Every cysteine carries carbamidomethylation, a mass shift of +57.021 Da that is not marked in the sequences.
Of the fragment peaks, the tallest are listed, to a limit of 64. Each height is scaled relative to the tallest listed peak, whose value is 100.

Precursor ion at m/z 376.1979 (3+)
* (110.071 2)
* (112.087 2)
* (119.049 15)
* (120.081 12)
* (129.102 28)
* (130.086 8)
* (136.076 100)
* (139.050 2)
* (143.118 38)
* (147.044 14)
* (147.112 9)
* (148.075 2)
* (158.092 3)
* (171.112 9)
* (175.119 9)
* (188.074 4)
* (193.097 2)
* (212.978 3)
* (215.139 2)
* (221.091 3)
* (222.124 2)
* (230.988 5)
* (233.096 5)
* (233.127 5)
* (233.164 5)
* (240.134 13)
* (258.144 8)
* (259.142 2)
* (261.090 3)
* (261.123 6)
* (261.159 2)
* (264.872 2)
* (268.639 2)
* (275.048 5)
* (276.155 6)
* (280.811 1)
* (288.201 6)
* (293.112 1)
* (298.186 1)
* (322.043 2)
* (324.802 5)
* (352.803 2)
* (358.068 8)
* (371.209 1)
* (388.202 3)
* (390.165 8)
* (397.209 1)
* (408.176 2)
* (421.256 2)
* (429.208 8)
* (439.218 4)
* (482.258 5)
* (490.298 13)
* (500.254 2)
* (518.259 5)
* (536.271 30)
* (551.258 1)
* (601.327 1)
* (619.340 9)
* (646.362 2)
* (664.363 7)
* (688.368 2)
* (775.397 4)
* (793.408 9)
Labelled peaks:
ion	m/z
y1	147.112
y2	276.155
y3	439.218
y4	536.271
y4++	268.639
y5	664.363
y6	793.408
y6++	397.209
y8++	482.258
b2	221.091
b6	688.368
y1-H2O	129.102
y1-NH3	130.086
y2-H2O	258.144
y4-H2O	518.259
y6-H2O	775.397
y6-H2O++	388.202
a2	193.097
int(GI-CO)	143.118
int(GI)	171.112
int(PY-CO)	233.127
int(PY)	261.123
int(YE)	293.112
int(PYE)	390.165
immonium Y	136.076
Peptide: YGIEKPYEK
Chance of being right: 99%
Calculated mass: 1125.5706 Da; Mass error: +1.1 ppm; Precursor neutral mass: 1125.572 Da; Order not fixed by the main ion series: none

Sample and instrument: Peptides were produced with trypsin as the protease. Measured on Q Exactive (HCD).